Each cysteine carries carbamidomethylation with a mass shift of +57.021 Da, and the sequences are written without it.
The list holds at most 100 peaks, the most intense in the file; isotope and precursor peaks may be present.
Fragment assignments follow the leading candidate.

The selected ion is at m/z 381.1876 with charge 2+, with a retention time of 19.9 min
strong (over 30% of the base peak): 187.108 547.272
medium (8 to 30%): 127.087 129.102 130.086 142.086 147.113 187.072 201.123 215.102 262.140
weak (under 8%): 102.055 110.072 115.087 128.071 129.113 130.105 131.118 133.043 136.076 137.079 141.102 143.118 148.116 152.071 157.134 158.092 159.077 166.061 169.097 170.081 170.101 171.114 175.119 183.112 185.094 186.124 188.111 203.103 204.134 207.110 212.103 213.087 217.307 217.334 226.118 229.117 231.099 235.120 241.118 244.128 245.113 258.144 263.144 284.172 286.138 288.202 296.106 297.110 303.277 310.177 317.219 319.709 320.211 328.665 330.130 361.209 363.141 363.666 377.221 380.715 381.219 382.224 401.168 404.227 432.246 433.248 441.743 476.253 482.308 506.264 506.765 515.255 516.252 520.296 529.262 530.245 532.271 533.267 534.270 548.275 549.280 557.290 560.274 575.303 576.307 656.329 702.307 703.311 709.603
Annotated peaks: 129.102 y1-18, 130.086 y1-17, 130.105 y1-18 M+1, 143.118 internal AV-28, 147.113 y1, 148.116 y1 M+1, 159.077 internal DA-28, 171.114 internal AV, 187.072 internal DA, 187.108 a2, 188.111 a2 M+1, 215.102 b2, 244.128 y2-18, 245.113 y2-17, 262.140 y2, 263.144 y2 M+1, 286.138 internal VDA, 330.130 b3, 361.209 y3, 401.168 b4, 432.246 y4, 433.248 y4 M+1, 529.262 y5-18, 530.245 y5-17, 547.272 y5, 548.275 y5 M+1, 549.280 y5 M+2
Peptide: DVDAVDK, high
Molecular formula: C31H52N8O14; Calculated mass: 760.3603 Da; Error: +0.5 ppm; Explained intensity: 64%; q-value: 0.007; Taxon: Homo sapiens; Observed mass: 760.361 Da; Order not fixed by the main ion series: D1-V2

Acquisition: Sample organism: Homo sapiens. Sample conditions: material: brain tissue; clinical group: idiopathic Parkinson's disease. The peptides come from proteins digested with trypsin. Instrument and fragmentation method: Q Exactive HF, HCD.